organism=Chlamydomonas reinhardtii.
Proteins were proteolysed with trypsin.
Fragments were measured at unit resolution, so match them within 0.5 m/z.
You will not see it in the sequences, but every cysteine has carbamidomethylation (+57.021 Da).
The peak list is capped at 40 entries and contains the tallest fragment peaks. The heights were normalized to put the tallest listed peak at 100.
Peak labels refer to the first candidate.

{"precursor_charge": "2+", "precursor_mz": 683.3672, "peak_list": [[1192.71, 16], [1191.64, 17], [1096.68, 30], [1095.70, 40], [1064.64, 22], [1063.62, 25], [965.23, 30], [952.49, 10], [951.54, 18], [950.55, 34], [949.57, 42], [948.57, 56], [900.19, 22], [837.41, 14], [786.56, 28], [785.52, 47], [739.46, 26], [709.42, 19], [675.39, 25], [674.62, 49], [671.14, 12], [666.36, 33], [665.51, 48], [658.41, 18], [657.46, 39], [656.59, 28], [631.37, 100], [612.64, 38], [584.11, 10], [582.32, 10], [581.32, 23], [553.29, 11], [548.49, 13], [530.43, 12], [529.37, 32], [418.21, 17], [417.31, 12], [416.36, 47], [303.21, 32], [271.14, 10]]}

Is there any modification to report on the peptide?
No.

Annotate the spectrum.
303.21 y2 +QR, 416.36 y3 +L, 529.37 y4 +L, 657.46 y5 +Q, 785.52 y6 +Q, 948.57 y7 +Y, 1095.70 y8 +F, 548.49 y8++, 584.11 y9++ +A, 612.64 y10++ +G, 271.14 b4, 418.21 b5 +F, 581.32 b6 +Y, 709.42 b7 +Q, 837.41 b8 +Q, 1063.62 b10 +LL, 1191.64 b11 +Q, 553.29 a6, 674.62 parent-H2O++, 417.31 y3 isotope, 530.43 y4 isotope, 582.32 b6 isotope, 658.41 y5 isotope, 786.56 y6 isotope, 949.57 y7 isotope, 1096.68 y8 isotope, 1192.71 b11 isotope

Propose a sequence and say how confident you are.
AAGAFYQQLLQR [confident, 99%]

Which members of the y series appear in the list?
y2, y3, y4, y5, y6, y7, y8, y9 and y10.

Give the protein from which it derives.
Uncharacterized protein (CHLRE_13g578100v5, A0A2K3D060), residues 389 to 400.

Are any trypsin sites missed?
Missed cleavages: none.